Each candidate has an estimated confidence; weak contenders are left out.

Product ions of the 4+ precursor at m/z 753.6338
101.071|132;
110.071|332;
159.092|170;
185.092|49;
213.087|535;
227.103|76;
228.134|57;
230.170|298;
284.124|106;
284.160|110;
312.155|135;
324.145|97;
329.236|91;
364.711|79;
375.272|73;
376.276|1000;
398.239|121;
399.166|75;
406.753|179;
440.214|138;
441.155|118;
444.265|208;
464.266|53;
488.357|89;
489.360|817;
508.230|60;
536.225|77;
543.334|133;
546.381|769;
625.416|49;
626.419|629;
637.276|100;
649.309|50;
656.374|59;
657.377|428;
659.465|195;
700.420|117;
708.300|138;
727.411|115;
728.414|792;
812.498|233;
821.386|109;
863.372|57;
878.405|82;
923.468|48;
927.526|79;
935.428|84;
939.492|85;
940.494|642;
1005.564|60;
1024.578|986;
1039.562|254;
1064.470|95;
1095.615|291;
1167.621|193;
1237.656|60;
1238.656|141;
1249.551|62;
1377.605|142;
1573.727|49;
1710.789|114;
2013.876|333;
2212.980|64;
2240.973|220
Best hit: [+229.1629]-AC[+57.0215]C[+57.0215]SLGGEQGQPVHMGDPELLGIK[+229.1629]
Confidence in the match: secure, 99%
Other contenders: none
PTMs: a TMT 6/10/11-plex tag on the N-terminus, carbamidomethylation on C2, carbamidomethylation on C3 and a TMT 6/10/11-plex tag on K24; Chemical formula: C122[13C]8H213N33[15N]2O40S3; Calculated mass: 3010.5080 Da; Share of listed intensity explained: 38%; Backbone bonds with an ion: 14 of 23; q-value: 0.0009; Source protein: D-glutamate cyclase, mitochondrial (DGLUCY, Q7Z3D6); Position in protein: 180-203; Species: Homo sapiens; Measured neutral mass: 3010.506 Da; Stretches of unproven order: A1-S4, Q9-G10, P12-V13, M15-D17, P18-L20
Fragment assignments: [(376.276, "y1"), (489.360, "y2"), (546.381, "y3"), (2013.876, "b17"), (110.071, "imm. H"), (230.170, "intact tag"), (659.465, "y4"), (1377.605, "b11"), (708.300, "b4"), (101.071, "imm. Q"), (441.155, "internal HMGD"), (1710.789, "b14"), (821.386, "b5"), (637.276, "internal PVHMGD"), (1064.470, "b8"), (935.428, "b7"), (878.405, "b6"), (1249.551, "b10"), (228.134, "internal LGG"), (1573.727, "b13")]

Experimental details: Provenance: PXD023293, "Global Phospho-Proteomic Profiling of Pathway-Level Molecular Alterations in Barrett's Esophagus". The sample analysed here came from Homo sapiens. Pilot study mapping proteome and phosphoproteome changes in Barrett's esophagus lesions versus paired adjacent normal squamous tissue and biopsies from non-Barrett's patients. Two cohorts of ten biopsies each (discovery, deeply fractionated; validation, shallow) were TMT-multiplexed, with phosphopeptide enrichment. Conditions of this sample: material: esophageal biopsy; multiplexed: Barrett's esophagus, paired adjacent normal and non-Barrett's control biopsies. The digestion used trypsin. MS used: Q Exactive HF-X. The software merged each recognised isotope cluster into one peak at charge 1.